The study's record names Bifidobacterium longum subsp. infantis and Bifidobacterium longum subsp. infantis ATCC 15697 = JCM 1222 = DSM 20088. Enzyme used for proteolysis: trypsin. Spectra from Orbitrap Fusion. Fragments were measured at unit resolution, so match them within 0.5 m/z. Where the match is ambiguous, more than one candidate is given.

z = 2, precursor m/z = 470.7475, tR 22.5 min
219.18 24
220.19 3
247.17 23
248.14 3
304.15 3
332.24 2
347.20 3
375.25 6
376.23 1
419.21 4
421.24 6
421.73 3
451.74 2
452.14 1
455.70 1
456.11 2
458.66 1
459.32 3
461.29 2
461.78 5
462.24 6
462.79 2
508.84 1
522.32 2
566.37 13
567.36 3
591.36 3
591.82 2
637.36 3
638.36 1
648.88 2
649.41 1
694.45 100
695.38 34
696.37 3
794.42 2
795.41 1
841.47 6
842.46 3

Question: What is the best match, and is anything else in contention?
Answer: VFGAFSGQK
Confidence: 0.99

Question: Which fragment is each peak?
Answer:
a2: 219.18
b2: 247.17
b3: 304.15
y3: 332.24
b4: 375.25
b4 M+1: 376.23
y4: 419.21
y8^2: 421.24
precursor-H2O^2: 461.78
b5: 522.32
y5: 566.37
y5 M+1: 567.36
b6-H2O: 591.36
y6: 637.36
y7: 694.45
y7 M+1: 695.38
b8: 794.42
y8: 841.47
y8 M+1: 842.46

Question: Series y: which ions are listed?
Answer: y3, y4, y5, y6, y7 and y8.

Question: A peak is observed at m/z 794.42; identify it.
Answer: Ion b8 is the peak at m/z 794.42: the first 8 residues (VFGAFSGQ), charge 1+.

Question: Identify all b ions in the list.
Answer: b2, b3, b4, b5 and b8.

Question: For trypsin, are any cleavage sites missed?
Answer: None were missed.